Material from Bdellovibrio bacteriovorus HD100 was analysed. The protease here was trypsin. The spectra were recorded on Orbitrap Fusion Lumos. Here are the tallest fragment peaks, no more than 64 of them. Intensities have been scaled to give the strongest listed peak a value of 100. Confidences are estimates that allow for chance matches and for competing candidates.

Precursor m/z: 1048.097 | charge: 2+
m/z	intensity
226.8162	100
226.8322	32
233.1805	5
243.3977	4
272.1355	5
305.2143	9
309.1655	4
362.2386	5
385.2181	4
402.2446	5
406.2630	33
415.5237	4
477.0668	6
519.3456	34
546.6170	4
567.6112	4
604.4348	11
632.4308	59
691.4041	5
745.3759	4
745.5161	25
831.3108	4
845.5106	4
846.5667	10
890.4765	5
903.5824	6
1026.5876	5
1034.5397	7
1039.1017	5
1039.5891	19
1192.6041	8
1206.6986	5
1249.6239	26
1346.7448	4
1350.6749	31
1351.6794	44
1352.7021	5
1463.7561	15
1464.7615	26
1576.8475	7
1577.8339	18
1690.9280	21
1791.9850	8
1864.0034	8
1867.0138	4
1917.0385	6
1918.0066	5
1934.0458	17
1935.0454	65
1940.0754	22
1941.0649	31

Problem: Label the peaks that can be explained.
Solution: 402.2446: y3 +LNR | 890.4765: y8 | 1034.5397: y10 +GS | 1192.6041: y12 +GT | 1249.6239: y13 +G | 1350.6749: y14 +T | 1463.7561: y15 +I | 1576.8475: y16 +L | 406.2630: b1 +[TMTpro]-T | 519.3456: b2 +L | 632.4308: b3 +L | 745.5161: b4 +I | 846.5667: b5 +T | 903.5824: b6 +G | 272.1355: y2-NH3 | 385.2181: y3-NH3 | 1577.8339: b14-NH3 | 604.4348: a3 | 1039.1017: precursor-H2O 2+ | 1039.5891: precursor-NH3 2+ | 305.2143: whole tag | 1351.6794: y14 isotope | 1464.7615: y15 isotope

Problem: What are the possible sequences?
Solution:
1) [TMTpro]-TLLITGGTGSFGNAVLNR: near certain

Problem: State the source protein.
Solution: UDP-glucose 4-epimerase (capE, Q6MME2), residues 9 to 26.

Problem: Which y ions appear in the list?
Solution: y3, y8, y10, y12, y13, y14, y15 and y16.

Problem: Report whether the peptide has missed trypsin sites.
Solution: None.